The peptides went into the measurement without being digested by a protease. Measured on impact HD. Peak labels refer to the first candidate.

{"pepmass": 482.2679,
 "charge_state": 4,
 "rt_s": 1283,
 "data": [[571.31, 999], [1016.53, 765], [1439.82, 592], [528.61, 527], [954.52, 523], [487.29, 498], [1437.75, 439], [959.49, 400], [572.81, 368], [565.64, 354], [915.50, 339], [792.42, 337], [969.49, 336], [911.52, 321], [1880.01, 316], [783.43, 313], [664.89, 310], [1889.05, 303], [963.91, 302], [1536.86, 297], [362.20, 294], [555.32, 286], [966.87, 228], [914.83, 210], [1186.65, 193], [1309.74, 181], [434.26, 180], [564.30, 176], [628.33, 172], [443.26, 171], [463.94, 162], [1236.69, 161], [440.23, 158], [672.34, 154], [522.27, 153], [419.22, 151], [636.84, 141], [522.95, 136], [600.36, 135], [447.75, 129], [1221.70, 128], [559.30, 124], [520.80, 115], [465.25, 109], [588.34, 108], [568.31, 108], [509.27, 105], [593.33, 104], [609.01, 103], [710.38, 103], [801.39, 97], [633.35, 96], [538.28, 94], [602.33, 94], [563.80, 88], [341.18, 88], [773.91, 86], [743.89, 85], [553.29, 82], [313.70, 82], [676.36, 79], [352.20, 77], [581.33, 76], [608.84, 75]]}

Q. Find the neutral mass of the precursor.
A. Multiplying (m/z − 1.00728) by 4 gives a neutral mass of 1925.042 Da.

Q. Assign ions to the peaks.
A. 341.18 int(KPD) | 362.20 y(3) | 465.25 y(7)^2 | 509.27 y(4) | 528.61 y(13)^3 | 555.32 b(5) | 563.80 y(9)-18^2 | 564.30 y(9)-17^2 | 568.31 int(PDVQK) | 571.31 y(14)^3 | 572.81 y(9)^2 | 609.01 y(15)^3 | 628.33 y(10)-17^2 | 636.84 y(10)^2 | 672.34 y(5) | 743.89 y(12)^2 | 773.91 b(13)-18^2 | 792.42 y(13)^2 | 801.39 y(6) | 1016.53 y(8) | 1236.69 b(11)-18

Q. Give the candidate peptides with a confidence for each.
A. TIKPDVQKSKEYFSKQ
Probability: 0.99